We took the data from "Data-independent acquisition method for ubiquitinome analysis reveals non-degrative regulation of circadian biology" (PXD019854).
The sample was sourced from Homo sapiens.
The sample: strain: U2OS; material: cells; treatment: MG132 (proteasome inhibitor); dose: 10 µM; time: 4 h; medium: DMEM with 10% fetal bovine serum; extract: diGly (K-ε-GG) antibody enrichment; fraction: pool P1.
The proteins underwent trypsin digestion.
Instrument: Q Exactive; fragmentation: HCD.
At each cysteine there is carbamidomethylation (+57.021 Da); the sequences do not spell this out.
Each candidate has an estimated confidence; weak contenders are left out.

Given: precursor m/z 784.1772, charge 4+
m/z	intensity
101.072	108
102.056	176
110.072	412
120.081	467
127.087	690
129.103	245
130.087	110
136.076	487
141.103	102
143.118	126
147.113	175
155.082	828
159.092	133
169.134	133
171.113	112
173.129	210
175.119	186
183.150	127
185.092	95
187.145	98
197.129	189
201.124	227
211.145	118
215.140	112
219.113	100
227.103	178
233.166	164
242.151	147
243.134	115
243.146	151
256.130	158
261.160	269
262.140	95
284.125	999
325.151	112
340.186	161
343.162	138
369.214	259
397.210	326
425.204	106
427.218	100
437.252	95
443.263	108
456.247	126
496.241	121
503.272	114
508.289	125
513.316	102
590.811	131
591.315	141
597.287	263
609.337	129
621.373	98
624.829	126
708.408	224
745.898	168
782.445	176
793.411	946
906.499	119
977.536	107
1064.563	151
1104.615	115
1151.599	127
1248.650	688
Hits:
1) GPELSLASIHVPLESIK(+114.04)PSSALPVTAYDK (high, 99%)
Mods: a diglycine remnant of ubiquitin on K17
Molecular formula: C141H229N35O45
Calculated mass: 3132.6707 Da
Precursor error: +2.9 ppm
Share of listed intensity explained: 77%
Bonds covered: 17 of 28
From protein: ADP-ribosylation factor-binding protein GGA3 (GGA3, Q9NZ52)
Location: 576-604
Organism: Homo sapiens
Labelled peaks:
immonium E: 102.056
immonium H: 110.072
a2: 127.087
y1-H2O: 129.103
y1-NH3: 130.087
immonium Y: 136.076
y1: 147.113
b2: 155.082
int. VP-CO: 169.134
int. LS-CO: 173.129
int. PL-CO: 183.150
int. PS: 185.092
int. VP: 197.129
int. LS: 201.124
int. PL: 211.145
int. EL-CO: 215.140
int. PE: 227.103
int. EL: 243.134
a3: 256.130
y2: 262.140
b3: 284.125
int. PEL: 340.186
int. PSSA: 343.162
a4: 369.214
b4: 397.210
y3: 425.204
int. PELS: 427.218
int. SIHV: 437.252
int. SIK(+114.04): 443.263
int. PSSAL: 456.247
y4: 496.241
b10²⁺: 503.272
y5: 597.287
y12²⁺: 624.829
y13²⁺: 745.898
int. PLESIK(+114.04): 782.445
y7: 793.411
y8: 906.499
y9: 977.536
y10: 1064.563
b11: 1104.615
y11: 1151.599
y12: 1248.650